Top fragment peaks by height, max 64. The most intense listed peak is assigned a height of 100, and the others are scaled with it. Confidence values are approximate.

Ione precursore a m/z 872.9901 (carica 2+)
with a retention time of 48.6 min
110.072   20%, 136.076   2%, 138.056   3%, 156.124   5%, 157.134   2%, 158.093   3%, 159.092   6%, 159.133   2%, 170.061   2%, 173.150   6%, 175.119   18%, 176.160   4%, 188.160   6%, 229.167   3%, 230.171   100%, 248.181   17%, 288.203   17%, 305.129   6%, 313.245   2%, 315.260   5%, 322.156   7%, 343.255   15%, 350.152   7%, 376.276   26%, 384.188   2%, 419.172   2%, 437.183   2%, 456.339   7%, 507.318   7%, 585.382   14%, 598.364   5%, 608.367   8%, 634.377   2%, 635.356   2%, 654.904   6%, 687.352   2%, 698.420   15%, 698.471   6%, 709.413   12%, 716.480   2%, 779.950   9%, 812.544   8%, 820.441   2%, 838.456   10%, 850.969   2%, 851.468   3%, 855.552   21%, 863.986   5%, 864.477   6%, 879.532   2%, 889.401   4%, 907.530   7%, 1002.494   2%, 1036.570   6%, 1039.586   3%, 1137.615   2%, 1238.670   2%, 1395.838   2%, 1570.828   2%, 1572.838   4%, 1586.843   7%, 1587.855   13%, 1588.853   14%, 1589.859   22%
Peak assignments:
immonium Y 136.076
immonium W 159.092
cleaved tag 230.171
a2 322.156
b2 350.152
y1 376.276
b3-H2O 419.172
b3 437.183
y2 507.318
y6++ 598.364
y3 608.367
y7++ 654.904
y8++ 698.420
y4 709.413
y9++ 779.950
y5-H2O 820.441
y5 838.456
precursor-H2O++ 863.986
precursor-NH3++ 864.477
a5 879.532
b5 907.530
b6 1036.570
b7 1137.615
b8 1238.670
y8 1395.838
Matches:
  WYSLK(+229.16)ETTMK(+229.16) - almost certain
Molecular formula: C75[13C]8H131N15[15N]2O21S; Error: +1.2 ppm; Intensity explained: 48%; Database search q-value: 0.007; Protein match: Fibrinogen gamma chain (FGG, I3JVB3); Species: Oreochromis niloticus; Neutral mass: 1743.966 Da

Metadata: The analysed material came from Oreochromis niloticus niloticus. Sample conditions: fraction: 5. Digest: trypsin. Spectra were recorded on Q Exactive using HCD fragmentation.